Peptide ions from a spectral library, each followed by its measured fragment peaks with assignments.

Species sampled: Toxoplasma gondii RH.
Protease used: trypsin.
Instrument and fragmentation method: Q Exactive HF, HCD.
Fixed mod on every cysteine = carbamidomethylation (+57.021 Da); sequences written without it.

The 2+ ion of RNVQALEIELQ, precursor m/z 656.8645
91.5651 [85]
101.0717 [196] (immonium Q)
102.0558 [241] (immonium E)
110.0718 [244]
120.0813 [686]
125.4547 [87]
126.7452 [90]
129.1025 [313]
130.0501 [659] (y(1)-NH3)
130.0657 [198]
130.0870 [126]
130.5651 [93]
133.0609 [83]
136.0766 [405]
136.0859 [75]
147.0768 [999] (y(1))
147.1127 [198]
157.1335 [178]
158.0927 [90]
159.0778 [102]
173.1289 [142]
175.1188 [163]
186.0884 [82]
187.1072 [129]
197.1287 [136]
201.1236 [89]
215.1395 [151]
223.1451 [83]
228.1342 [87] (int. VQ)
232.9720 [84]
243.1091 [113]
243.1339 [237] (y(2)-NH3)
260.1606 [341] (y(2))
260.1999 [73]
278.1506 [86]
285.1606 [126] (b(5)++)
469.5935 [87]
535.2849 [107]
569.3160 [159] (b(5))
638.3111 [109]
639.3223 [143]
682.3989 [177] (b(6))
744.9836 [167]
783.4271 [104]
811.4469 [800] (b(7))
896.5291 [105] (a(8))
924.5295 [193] (b(8))
1025.5769 [253] (a(9))
1053.5656 [795] (b(9))
1138.6586 [138] (a(10))
1166.6531 [131] (b(10))
ID confidence: very strong

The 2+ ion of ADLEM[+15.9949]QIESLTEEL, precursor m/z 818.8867
115.9015 [67]
120.0812 [104]
132.1027 [404] (y(1))
133.0613 [110]
136.0755 [167]
173.1294 [103]
187.0704 [79] (b(2))
197.1295 [380]
201.1239 [121]
203.1026 [254]
211.1457 [77]
213.0861 [132]
231.0981 [513]
241.0807 [246]
243.1339 [999] (y(2)-H2O)
259.0944 [131]
261.1436 [91] (y(2))
276.1014 [283]
284.1600 [222]
348.1190 [128]
351.8404 [87]
353.1861 [92]
360.1390 [244] (int. TEE)
389.1837 [78] (int. M[+15.9949]QI)
390.1776 [82]
395.1945 [96]
413.2030 [150]
429.2003 [110] (b(4))
491.2364 [122] (y(4))
500.2198 [110]
512.2363 [104] (b(5)-CH4SO)
518.2287 [237] (int. LEM[+15.9949]Q)
560.2570 [87]
576.2329 [121] (b(5))
608.9567 [83]
647.2615 [92]
661.4740 [82]
674.6376 [83]
704.2927 [304] (b(6))
743.5223 [107]
946.4125 [114] (b(8))
1015.4350 [128] (b(9)-H2O)
1033.4467 [115] (b(9))
ID confidence: very strong